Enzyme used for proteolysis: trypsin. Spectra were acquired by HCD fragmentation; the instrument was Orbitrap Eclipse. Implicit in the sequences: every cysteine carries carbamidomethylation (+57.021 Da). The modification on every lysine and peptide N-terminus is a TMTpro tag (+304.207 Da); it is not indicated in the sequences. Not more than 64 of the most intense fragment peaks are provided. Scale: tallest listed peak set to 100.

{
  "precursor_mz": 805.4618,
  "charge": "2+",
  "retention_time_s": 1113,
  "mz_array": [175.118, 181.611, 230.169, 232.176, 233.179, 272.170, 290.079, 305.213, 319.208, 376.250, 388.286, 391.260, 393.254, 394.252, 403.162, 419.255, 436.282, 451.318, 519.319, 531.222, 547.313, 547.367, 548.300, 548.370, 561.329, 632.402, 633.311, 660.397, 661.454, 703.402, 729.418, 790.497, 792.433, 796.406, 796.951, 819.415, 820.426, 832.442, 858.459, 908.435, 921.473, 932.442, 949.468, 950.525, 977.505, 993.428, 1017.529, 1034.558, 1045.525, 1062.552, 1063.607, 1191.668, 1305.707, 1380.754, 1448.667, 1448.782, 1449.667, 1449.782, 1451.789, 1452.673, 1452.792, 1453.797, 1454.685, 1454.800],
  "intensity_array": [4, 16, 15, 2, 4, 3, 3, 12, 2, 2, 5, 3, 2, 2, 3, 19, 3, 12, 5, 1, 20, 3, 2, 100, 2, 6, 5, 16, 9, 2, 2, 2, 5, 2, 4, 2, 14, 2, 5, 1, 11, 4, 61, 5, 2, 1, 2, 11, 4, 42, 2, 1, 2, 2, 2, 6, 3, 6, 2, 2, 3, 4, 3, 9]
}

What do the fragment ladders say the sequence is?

Neutral precursor mass: 1608.909 Da, from m/z 805.4618 at charge 2+.

y-ion series, C-terminus onward, starting at 19.018 (water plus a proton):
y1 451.318: +432.300 = K(+304.21)
y2 548.370: +97.052 = P
y3 661.454: +113.084 = L/I
y4 790.497: +129.043 = E
y5 950.525: +160.028 = C(+57.02)
y6 1063.607: +113.082 = L/I
y7 1191.668: +128.061 = Q
What is left from the last y ion to MH+: 418.25 = N with the terminal +304.21

For the b series, read from the N-terminus and start from a proton (1.007):
b1 419.255: +418.248 = N with the terminal +304.21
b2 547.313: +128.058 = Q
b3 660.397: +113.084 = L/I
b4 820.426: +160.029 = C(+57.02)
b5 949.468: +129.042 = E
b6 1062.552: +113.084 = L/I
Spacing between the final b ion and MH+ minus water: 529.35 = possibly K(+304.21) + P (order not shown)

With a calculated mass of 1608.915 Da, NQLCEIPK is the matched peptide. Telling L from I takes more than these masses.

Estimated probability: 99%
Interpreted peaks:
  290.079 int(CE)
  305.213 intact tag
  391.260 a1
  403.162 int(LCE)
  419.255 b1
  451.318 y1
  519.319 a2
  531.222 int(QLCE)
  547.313 b2
  548.370 y2
  632.402 a3
  660.397 b3
  661.454 y3
  790.497 y4
  792.433 a4
  796.951 precursor-NH3(2+)
  820.426 b4
  921.473 a5
  932.442 b5-NH3
  949.468 b5
  950.525 y5
  1034.558 a6
  1045.525 b6-NH3
  1062.552 b6
  1063.607 y6
  1191.668 y7